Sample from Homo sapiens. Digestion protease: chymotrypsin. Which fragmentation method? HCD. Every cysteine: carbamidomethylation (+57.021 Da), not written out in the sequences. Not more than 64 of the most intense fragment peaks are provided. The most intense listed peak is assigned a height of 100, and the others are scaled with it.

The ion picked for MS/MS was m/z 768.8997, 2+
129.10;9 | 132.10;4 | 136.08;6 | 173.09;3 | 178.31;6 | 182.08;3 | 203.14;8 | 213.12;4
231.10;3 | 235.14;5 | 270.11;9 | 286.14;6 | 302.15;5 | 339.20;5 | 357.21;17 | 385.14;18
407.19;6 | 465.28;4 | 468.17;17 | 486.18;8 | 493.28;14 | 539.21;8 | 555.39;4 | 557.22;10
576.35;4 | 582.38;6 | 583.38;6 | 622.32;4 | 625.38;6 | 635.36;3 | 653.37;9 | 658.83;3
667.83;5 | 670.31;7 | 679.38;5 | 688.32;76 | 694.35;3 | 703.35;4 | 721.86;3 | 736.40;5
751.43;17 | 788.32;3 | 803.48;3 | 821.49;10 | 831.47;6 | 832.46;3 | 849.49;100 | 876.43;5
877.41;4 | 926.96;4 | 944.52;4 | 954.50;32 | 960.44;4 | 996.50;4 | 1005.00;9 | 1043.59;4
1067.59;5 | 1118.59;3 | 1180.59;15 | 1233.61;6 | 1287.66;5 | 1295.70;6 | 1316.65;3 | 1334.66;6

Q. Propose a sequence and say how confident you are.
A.
1. KVEPPQGIPGDDTAL - confident, 99%

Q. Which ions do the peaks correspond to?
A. y1 at 132.10 | y2 at 203.14 | y7 at 688.32 | y12 at 1180.59 | b3 at 357.21 | b6 at 679.38 | b7 at 736.40 | b8 at 849.49 | b11 at 1118.59 | b12 at 1233.61 | b13 at 1334.66 | b13 2+ at 667.83 | b14 2+ at 703.35 | y7-H2O at 670.31 | b3-H2O at 339.20 | b8-H2O at 831.47 | b8-NH3 at 832.46 | b10-H2O 2+ at 493.28 | b13-H2O at 1316.65 | b13-H2O 2+ at 658.83 | b14-H2O 2+ at 694.35 | a8 at 821.49 | internal TA at 173.09 | internal PGD at 270.11 | internal PGDD at 385.14 | internal PGDDT at 486.18 | internal PGDDTA at 557.22

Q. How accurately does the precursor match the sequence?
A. Since the calculated m/z is 768.8988, the error works out to +1.1 ppm.

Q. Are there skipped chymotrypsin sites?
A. No missed cleavages.

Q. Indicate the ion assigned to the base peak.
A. The ion b8 accounts for m/z 849.49: the first 8 residues (KVEPPQGI), charge 1+.